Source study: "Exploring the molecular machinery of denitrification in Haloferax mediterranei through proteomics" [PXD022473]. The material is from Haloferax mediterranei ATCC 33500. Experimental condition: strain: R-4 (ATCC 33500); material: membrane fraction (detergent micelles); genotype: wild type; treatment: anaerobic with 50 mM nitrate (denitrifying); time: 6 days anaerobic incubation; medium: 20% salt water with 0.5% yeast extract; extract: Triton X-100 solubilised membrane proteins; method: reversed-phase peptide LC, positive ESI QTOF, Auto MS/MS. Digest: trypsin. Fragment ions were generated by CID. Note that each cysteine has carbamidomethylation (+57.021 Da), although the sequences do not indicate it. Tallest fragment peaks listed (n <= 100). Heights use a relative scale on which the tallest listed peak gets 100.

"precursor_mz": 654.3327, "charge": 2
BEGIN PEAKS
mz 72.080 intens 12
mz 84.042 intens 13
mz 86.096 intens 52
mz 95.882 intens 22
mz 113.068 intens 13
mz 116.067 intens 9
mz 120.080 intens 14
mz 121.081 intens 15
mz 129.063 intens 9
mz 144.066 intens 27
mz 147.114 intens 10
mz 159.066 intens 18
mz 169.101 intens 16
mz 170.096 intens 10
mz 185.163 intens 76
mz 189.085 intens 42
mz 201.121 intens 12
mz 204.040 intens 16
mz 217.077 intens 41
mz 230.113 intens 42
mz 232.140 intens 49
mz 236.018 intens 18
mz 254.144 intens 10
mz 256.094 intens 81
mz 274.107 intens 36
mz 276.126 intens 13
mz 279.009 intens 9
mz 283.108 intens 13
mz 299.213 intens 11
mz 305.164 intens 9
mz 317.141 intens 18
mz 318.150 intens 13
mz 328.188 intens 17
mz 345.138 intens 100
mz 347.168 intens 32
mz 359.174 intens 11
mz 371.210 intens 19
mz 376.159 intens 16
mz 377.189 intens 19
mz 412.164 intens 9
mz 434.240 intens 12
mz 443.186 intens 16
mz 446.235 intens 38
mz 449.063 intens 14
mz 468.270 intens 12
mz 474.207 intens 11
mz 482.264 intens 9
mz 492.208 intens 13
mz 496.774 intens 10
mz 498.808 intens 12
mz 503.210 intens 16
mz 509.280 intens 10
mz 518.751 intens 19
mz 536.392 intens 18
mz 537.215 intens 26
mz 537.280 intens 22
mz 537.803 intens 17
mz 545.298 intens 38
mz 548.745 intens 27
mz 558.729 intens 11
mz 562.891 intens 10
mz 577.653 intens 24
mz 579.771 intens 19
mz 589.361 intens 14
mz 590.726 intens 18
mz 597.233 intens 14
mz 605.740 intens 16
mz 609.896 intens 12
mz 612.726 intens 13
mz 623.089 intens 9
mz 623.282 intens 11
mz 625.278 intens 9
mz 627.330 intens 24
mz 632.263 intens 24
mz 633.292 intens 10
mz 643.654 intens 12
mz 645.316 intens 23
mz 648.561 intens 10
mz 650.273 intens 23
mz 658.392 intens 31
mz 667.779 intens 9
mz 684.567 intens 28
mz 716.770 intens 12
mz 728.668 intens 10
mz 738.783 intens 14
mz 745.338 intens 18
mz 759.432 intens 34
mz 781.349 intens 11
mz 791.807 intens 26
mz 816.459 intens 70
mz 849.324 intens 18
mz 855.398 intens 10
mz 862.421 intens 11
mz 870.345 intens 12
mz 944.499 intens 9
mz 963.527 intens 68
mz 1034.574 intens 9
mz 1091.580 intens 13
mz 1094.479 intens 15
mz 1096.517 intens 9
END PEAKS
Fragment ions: 232.140 [y2 +GR]; 347.168 [y3 +D]; 446.235 [y4 +V]; 545.298 [y5 +V]; 658.392 [y6 +L]; 759.432 [y7 +T]; 816.459 [y8 +G]; 963.527 [y9 +F]; 482.264 [y9^2]; 1034.574 [y10 +A]; 1091.580 [y11 +G]; 274.107 [b3 +DTG]; 345.138 [b4 +A]; 492.208 [b5 +F]; 650.273 [b7 +GT]; 862.421 [b9 +LV]; 371.210 [y7-H2O^2]; 509.280 [y10-NH3^2]; 537.280 [y11-H2O^2]; 256.094 [b3-H2O]; 474.207 [b5-H2O]; 632.263 [b7-H2O]; 745.338 [b8-H2O]; 189.085 [a2]; 645.316 [p-H2O^2]; 230.113 [int. TGA]; 72.080 [imm V]; 86.096 [imm L/I]; 120.080 [imm F]
Putative peptide: DTGAFGTLVVDGR (high)
Chemical formula: C56H90N16O20 | Intensity explained: 46% | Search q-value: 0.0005 | Order not shown by the fragments: D1-T2, G12-R13